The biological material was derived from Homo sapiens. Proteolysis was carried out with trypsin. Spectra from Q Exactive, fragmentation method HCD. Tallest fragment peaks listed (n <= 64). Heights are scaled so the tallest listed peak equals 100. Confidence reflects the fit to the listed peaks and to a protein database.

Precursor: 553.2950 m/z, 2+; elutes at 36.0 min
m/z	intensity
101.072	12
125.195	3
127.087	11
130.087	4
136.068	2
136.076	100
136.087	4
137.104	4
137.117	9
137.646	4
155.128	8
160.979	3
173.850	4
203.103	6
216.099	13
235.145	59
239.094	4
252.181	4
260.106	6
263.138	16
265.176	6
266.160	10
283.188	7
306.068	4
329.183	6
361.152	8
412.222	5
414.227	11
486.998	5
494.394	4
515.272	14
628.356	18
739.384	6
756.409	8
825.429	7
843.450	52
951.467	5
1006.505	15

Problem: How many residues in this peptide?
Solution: 9 residues.

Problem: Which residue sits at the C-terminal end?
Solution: Lysine, symbol K.

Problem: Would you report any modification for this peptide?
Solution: Yes, as follows: a heavy SILAC label on K9.

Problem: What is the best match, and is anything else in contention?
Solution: VYSQLTMQK(+8) - 99%

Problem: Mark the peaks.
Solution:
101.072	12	imm. Q
125.195	3	n/a
127.087	11	n/a
130.087	4	n/a
136.068	2	n/a
136.076	100	imm. Y
136.087	4	n/a
137.104	4	n/a
137.117	9	y1-H2O
137.646	4	n/a
155.128	8	y1
160.979	3	n/a
173.850	4	n/a
203.103	6	n/a
216.099	13	int SQ
235.145	59	a2
239.094	4	n/a
252.181	4	n/a
260.106	6	int MQ
263.138	16	b2
265.176	6	y2-H2O
266.160	10	y2-NH3
283.188	7	y2
306.068	4	n/a
329.183	6	int SQL
361.152	8	int TMQ
412.222	5	n/a
414.227	11	y3
486.998	5	n/a
494.394	4	n/a
515.272	14	y4
628.356	18	y5
739.384	6	y6-NH3
756.409	8	y6
825.429	7	y7-H2O
843.450	52	y7
951.467	5	b8
1006.505	15	y8

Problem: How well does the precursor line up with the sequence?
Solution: Calculated m/z: 553.2937; error: +2.3 ppm.